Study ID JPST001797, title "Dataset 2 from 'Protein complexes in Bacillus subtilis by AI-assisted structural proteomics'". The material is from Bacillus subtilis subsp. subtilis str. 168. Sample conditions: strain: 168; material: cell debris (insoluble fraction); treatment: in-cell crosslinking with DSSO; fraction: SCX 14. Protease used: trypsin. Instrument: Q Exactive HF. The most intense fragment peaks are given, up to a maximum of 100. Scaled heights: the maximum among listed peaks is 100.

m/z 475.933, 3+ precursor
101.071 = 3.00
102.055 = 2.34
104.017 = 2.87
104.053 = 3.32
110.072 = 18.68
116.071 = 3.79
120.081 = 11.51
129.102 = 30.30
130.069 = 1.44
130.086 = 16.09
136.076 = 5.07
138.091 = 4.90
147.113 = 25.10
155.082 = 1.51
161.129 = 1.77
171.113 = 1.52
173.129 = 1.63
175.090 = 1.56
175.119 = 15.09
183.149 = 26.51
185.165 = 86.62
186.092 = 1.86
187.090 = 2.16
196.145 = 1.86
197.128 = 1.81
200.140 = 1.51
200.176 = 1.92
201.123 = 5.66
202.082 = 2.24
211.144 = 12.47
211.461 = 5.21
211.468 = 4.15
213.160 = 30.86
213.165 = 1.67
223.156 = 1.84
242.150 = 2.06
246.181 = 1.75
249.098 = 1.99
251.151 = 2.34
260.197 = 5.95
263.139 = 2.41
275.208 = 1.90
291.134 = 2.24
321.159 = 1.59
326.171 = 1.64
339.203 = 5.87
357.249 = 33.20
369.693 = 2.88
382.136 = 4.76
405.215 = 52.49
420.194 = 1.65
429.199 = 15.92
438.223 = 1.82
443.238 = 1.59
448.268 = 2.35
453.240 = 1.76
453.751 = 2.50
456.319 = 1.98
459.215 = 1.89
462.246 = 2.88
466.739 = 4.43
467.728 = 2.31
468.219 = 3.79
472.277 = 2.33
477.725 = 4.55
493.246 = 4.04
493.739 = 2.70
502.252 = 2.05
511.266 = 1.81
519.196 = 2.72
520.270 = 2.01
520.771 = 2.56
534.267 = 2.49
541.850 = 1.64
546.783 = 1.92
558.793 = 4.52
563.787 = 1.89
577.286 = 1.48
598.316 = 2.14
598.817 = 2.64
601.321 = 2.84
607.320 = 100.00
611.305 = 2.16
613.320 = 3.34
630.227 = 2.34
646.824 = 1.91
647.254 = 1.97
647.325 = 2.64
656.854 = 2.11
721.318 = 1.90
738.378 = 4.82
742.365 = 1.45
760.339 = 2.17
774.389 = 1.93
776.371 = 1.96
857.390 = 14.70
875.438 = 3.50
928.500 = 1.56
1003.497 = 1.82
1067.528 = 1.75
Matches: {"IVPIQHHEDPLK": "confident"}
Modifications: none
Formula: C65H104N18O18
Monoisotopic mass: 1424.7776 Da
Intensity explained: 72%
Bonds covered: 11 of 11
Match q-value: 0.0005
Observed mass: 1424.777 Da
Stretches of unproven order: none
What each peak is: y1 = 147.11, y2 = 260.20, y3 = 357.25, y4 = 472.28, y5 = 601.32, y6 = 738.38, y6^2 = 369.69, y7 = 875.44, y7^2 = 438.22, y8 = 1003.50, y8^2 = 502.25, y9^2 = 558.79, y10^2 = 607.32, y10^3 = 405.22, y11^2 = 656.85, b2 = 213.16, y1-H2O = 129.10, y1-NH3 = 130.09, y8-H2O^2 = 493.25, y8-NH3^2 = 493.74, y10-H2O^2 = 598.32, a2 = 185.17, internal PI-CO = 183.15, internal VP = 197.13, internal PI = 211.14, internal IQ = 242.15, internal DPL = 326.17, internal PIQ = 339.20, internal HED = 382.14, internal HHED = 519.20, internal PIQHH = 613.32, internal PIQHHE = 742.37, imm(Q) = 101.07, imm(E) = 102.06, imm(H) = 110.07, y10-H2O^2 13C = 598.82